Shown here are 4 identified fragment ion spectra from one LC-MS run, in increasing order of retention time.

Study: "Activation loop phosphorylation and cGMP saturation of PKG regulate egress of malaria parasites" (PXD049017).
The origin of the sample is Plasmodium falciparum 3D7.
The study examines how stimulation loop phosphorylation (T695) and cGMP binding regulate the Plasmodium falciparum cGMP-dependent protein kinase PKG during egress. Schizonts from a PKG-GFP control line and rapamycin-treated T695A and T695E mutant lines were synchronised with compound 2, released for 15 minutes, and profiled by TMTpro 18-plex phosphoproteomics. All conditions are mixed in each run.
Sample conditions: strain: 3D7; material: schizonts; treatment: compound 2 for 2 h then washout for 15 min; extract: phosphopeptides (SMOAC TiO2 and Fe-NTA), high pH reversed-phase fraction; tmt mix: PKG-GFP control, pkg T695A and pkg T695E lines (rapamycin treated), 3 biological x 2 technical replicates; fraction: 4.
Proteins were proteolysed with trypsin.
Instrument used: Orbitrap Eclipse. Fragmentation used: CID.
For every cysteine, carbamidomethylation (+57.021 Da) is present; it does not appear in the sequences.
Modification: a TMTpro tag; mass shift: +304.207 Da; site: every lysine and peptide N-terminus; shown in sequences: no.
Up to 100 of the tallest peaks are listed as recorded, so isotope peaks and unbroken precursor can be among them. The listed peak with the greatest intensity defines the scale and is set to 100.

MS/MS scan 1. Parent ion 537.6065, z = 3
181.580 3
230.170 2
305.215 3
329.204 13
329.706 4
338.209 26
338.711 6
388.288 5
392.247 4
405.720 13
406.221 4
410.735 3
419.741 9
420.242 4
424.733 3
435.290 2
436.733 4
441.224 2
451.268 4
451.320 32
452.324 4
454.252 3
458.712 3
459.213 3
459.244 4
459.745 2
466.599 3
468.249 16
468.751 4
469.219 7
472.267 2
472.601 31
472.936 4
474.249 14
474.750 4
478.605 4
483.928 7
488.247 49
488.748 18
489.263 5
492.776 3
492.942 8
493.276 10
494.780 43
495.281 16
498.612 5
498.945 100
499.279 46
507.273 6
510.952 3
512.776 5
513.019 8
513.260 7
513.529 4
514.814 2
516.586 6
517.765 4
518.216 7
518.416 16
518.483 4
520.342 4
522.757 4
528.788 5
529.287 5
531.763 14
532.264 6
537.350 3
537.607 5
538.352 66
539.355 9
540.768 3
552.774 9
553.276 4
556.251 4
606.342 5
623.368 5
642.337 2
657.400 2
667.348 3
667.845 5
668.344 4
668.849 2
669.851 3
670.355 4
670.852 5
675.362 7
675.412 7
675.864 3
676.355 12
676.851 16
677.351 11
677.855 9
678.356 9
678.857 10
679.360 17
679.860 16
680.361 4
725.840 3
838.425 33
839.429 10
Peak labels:
b(6)-H3PO4 2+	488.247
b(5)-H3PO4	838.425
y(1)	451.320
y(3) 2+	338.209
b(6)-H3PO4 2+ 13C	488.748
b(7)-H3PO4 2+	531.763
y(3)-H2O 2+	329.204
b(5)-H3PO4 13C	839.429
y(4) 2+	419.741
y(6) 2+	552.774
y(3)	675.412
b(4)-H3PO4	675.362
b(2)	507.273
b(7)-H3PO4 2+ 13C	532.264
y(3) 2+ 13C	338.711
b(3)	606.342
prec 3+	537.607
b(2)-H2O	489.263
y(4) 2+ 13C	420.242
y(3)-H2O 2+ 13C	329.706
y(6) 2+ 13C	553.276
y(2)-H2O	520.342
b(1)	392.247
y(1) 13C	452.324
y(5)-H3PO4 2+	454.252
y(4)-H2O 2+	410.735
tag ion	305.215
y(3)-H2O	657.400
Proposed sequence: SDVS[Phospho]YHSK
Certainty: confident, 99%
Monoisotopic mass: 1609.7998 Da
Explained intensity: 30%
From protein: Uncharacterized protein (PF3D7_1312800, Q8IEJ4)
Protein's organism: Plasmodium falciparum
Stretches of unproven order: H6-S7

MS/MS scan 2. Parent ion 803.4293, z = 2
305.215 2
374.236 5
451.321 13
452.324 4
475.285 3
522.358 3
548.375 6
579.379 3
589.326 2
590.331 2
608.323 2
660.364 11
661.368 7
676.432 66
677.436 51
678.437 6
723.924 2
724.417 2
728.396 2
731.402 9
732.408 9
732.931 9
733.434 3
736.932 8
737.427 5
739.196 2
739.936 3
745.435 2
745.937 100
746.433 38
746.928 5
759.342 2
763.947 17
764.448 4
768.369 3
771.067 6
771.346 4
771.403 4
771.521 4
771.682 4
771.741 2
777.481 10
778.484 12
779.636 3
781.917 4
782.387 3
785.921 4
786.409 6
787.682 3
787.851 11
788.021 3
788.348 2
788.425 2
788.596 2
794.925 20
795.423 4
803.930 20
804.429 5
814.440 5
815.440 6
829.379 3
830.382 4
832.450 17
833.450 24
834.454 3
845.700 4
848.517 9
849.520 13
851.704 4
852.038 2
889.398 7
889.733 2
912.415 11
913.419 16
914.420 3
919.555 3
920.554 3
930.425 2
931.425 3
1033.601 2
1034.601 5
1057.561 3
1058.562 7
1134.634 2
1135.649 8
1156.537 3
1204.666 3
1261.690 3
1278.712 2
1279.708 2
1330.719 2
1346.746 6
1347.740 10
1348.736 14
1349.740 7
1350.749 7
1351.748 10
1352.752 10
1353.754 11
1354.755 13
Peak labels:
y(4)	676.432
y(4) 13C	677.436
b(6)-H3PO4	832.450
y(1)	451.321
b(4)-H3PO4	660.364
b(6)-H2O	912.415
y(5)	777.481
y(6)	848.517
b(5)-H3PO4	731.402
b(4)-H3PO4 13C	661.368
y(4) 13C2	678.437
y(1) 13C	452.324
b(9)-H3PO4	1057.561
b(5)	829.379
b(2)-H3PO4	475.285
y(7) 13C	920.554
y(7)	919.555
y(3)	579.379
y(2)	522.358
tag ion	305.215
b(3)-H3PO4	589.326
b(6)	930.425
y(8)	1033.601
Proposed sequence: S[Phospho]TNAATPGAK
Certainty: confident, 98%
Monoisotopic mass: 1604.8420 Da
Explained intensity: 30%
From protein: Knob-associated histidine-rich protein (PF3D7_0202000, Q9TY99)
Protein's organism: Plasmodium falciparum
Stretches of unproven order: S1-T2

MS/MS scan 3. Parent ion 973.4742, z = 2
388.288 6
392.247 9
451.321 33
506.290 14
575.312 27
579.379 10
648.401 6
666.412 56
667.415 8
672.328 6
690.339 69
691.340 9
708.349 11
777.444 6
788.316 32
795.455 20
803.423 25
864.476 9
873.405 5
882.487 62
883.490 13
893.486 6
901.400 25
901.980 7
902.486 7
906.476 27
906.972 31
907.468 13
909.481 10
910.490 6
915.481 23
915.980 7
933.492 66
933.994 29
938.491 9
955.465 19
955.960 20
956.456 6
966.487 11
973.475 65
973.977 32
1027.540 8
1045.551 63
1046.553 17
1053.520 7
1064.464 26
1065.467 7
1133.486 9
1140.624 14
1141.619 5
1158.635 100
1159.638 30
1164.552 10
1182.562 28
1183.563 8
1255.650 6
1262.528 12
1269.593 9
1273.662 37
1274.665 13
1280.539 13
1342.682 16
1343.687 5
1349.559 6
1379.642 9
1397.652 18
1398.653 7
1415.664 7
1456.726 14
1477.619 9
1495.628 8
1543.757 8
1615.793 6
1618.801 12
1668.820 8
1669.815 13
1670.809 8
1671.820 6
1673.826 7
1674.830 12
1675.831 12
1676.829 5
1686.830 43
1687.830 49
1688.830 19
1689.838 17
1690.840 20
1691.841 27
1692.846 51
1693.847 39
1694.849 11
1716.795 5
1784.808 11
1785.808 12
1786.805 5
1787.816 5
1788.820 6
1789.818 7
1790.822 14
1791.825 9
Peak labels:
y(7)	1158.635
b(4)-H3PO4	690.339
prec 2+	973.475
y(6)	1045.551
y(5)	882.487
y(3)	666.412
y(8)	1273.662
y(1)	451.321
b(4)	788.316
prec 2+ 13C	973.977
y(7) 13C	1159.638
b(8)-H3PO4	1182.562
b(3)-H3PO4	575.312
b(6)	1064.464
b(5)-H3PO4	803.423
b(5)	901.400
y(4)	795.455
b(10)-H3PO4	1397.652
y(6) 13C	1046.553
y(9)-H3PO4	1342.682
y(10)-H3PO4	1456.726
b(2)	506.290
y(7)-H2O	1140.624
b(8)	1280.539
y(8) 13C	1274.665
y(5) 13C	883.490
b(8)-H2O	1262.528
b(6)-H3PO4	966.487
y(2)	579.379
b(10)-H2O	1477.619
y(5)-H2O	864.476
b(1)	392.247
b(9)-H3PO4	1269.593
b(7)-H2O	1133.486
b(4)-H3PO4 13C	691.340
b(8)-H3PO4 13C	1183.563
y(3) 13C	667.415
y(6)-H2O	1027.540
b(10)	1495.628
b(7)-H3PO4	1053.520
b(10)-H3PO4 13C	1398.653
b(6) 13C	1065.467
y(4)-H2O	777.444
y(8)-H2O	1255.650
y(3)-H2O	648.401
b(9)-H2O	1349.559
a(5)	873.405
y(9)-H3PO4 13C	1343.687
y(7)-H2O 13C	1141.619
Proposed sequence: SNS[Phospho]DIYSESQK
Certainty: confident, 99%
Monoisotopic mass: 1944.9327 Da
Explained intensity: 57%
From protein: Glideosome-associated protein 45 (GAP45, Q8I5I8)
Protein's organism: Plasmodium falciparum
Stretches of unproven order: none

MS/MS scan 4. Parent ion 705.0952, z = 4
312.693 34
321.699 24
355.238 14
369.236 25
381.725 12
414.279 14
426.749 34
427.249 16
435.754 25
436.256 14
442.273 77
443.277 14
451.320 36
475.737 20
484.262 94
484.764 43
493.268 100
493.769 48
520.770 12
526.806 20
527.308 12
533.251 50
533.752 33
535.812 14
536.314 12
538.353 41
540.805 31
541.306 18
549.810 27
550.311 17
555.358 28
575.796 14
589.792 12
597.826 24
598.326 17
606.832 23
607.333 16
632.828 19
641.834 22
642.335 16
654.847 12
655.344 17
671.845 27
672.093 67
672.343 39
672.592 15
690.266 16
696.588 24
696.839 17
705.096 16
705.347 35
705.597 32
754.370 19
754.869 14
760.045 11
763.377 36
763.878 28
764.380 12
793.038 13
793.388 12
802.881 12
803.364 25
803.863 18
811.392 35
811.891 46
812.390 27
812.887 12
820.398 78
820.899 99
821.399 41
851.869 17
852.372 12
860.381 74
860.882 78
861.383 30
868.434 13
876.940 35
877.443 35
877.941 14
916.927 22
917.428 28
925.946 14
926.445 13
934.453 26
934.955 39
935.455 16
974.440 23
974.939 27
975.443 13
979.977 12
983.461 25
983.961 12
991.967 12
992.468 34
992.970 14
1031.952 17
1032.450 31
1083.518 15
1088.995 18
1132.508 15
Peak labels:
y(11) 2+ 13C	820.899
b(6)-H3PO4 2+	484.262
y(11) 2+	820.398
b(1)	442.273
b(6) 2+	533.251
y(11)-NH3 2+	811.891
b(6)-H3PO4 2+ 13C	484.764
y(2)	538.353
y(11) 2+ 13C2	821.399
y(13) 2+ 13C	934.955
y(10) 2+	763.377
y(1)	451.320
y(12) 2+	876.940
prec 4+ 13C	705.347
y(12) 2+ 13C	877.443
y(11)-H2O 2+	811.392
b(5)-H3PO4 2+	426.749
b(3)-H3PO4 2+	312.693
b(6) 2+ 13C	533.752
prec 4+ 13C2	705.597
b(7)-H3PO4 2+	540.805
y(10) 2+ 13C	763.878
b(2)	555.358
y(11)-NH3 2+ 13C	812.390
y(13) 2+	934.453
b(4)-H3PO4 2+	369.236
y(14)-NH3 2+	983.461
b(8)-H3PO4 2+	597.826
y(8) 2+	641.834
b(5) 2+	475.737
y(10)-H2O 2+	754.370
y(8)-H2O 2+	632.828
b(7)-H3PO4 2+ 13C	541.306
b(8)-H3PO4 2+ 13C	598.326
b(9)-H3PO4 2+ 13C	655.344
b(5)-H3PO4 2+ 13C	427.249
y(8) 2+ 13C	642.335
y(13) 2+ 13C2	935.455
prec 4+	705.096
y(13)-NH3 2+	925.946
y(12) 2+ 13C2	877.941
a(1)	414.279
y(10)-H2O 2+ 13C	754.869
b(1) 13C	443.277
y(12)-NH3 2+	868.434
y(13)-NH3 2+ 13C	926.445
y(14)-NH3 2+ 13C	983.961
b(9)-H3PO4 2+	654.847
y(11)-NH3 2+ 13C2	812.887
b(7) 2+	589.792
y(4) 2+	381.725
y(6) 2+	520.770
y(14) 2+	991.967
y(10) 2+ 13C2	764.380
Proposed sequence: HIS[Phospho]LDDINNEEIYDSHSK
Certainty: confident, 99%
Monoisotopic mass: 2816.3515 Da
Explained intensity: 57%
From protein: Uncharacterized protein (PF3D7_1312800, Q8IEJ4)
Protein's organism: Plasmodium falciparum
Stretches of unproven order: S3-L4, N9-E10, E11-I12, Y13-D14, S15-H16